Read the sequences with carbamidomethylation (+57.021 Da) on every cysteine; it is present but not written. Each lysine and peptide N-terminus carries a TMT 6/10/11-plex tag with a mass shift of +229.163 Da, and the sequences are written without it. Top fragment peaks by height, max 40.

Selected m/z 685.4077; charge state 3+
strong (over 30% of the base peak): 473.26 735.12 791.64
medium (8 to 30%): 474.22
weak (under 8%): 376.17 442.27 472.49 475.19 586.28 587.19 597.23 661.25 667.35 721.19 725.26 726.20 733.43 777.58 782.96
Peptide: LVPWPLEEQFIPK, probability 99%
Intensity explained: 95%
Bonds covered: 7 of 12
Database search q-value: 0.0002
Protein's organism: Mus musculus
Residues the ladder does not order: L1-V2, P3-W4, P5-E8
Fragment ions: y1 = 376.17 | y2 = 473.26 | y3 = 586.28 | y4 = 733.43 | b2 = 442.27 | b4 = 725.26 | b8++ = 597.23 | b9++ = 661.25 | b10++ = 735.12 | b11++ = 791.64 | y2 M+1 = 474.22 | y3 M+1 = 587.19 | b4 M+1 = 726.20

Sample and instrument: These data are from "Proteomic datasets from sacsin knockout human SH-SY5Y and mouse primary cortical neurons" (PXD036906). Sample organism: Mus musculus. Peptides were generated by digestion with trypsin. The data were collected using CID fragmentation. Fragments were measured at unit resolution, so match them within 0.5 m/z.